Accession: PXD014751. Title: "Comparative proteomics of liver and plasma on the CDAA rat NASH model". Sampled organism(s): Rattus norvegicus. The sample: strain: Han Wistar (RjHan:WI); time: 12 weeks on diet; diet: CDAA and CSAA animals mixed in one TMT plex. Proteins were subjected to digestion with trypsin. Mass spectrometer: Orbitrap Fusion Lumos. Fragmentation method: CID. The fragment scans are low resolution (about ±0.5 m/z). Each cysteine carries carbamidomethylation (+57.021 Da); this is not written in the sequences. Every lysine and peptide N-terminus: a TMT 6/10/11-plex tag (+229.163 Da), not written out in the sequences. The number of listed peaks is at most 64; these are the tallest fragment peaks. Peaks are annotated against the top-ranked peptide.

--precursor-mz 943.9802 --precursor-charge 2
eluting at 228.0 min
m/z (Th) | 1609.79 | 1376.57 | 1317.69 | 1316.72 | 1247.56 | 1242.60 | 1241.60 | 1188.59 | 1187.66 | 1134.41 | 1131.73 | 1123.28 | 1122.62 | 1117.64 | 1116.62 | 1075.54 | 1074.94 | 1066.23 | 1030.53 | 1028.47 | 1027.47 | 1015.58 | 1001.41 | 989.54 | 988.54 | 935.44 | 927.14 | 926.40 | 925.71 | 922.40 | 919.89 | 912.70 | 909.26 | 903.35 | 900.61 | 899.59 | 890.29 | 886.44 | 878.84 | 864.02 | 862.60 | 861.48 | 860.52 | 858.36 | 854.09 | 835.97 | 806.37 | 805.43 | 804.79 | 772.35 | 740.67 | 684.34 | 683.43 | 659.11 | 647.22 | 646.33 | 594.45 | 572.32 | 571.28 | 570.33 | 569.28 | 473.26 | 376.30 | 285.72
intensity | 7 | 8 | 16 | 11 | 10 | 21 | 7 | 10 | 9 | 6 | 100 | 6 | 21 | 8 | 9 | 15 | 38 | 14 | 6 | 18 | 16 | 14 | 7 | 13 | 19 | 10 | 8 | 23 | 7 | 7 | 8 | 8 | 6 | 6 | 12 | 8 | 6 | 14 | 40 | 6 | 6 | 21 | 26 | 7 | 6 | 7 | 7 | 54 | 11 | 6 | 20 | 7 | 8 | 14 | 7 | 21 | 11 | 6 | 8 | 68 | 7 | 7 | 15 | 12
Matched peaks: 899.59 (y7); 1027.47 (y8 +Q); 1241.60 (y10 +TL); 646.33 (b4); 860.52 (b6 +TL); 988.54 (b7 +Q); 1116.62 (b8 +Q); 1187.66 (b9 +A); 1316.72 (b10 +E); 1122.62 (y9-H2O); 647.22 (b4 isotope); 989.54 (b7 isotope); 1117.64 (b8 isotope)
Rank 1: ESTVTLQQAEYEFL - very likely, 90%
PTMs: only the fixed ones
Molecular formula: C82[13C]4H132N17[15N]O29
Cleavages seen: 6 of 13
Protein match: Oligoribonuclease, mitochondrial (Rexo2, Q5U1X1)
Residues: 112-125
Order not shown by the fragments: E1-V4, T5-L6, Y11-L14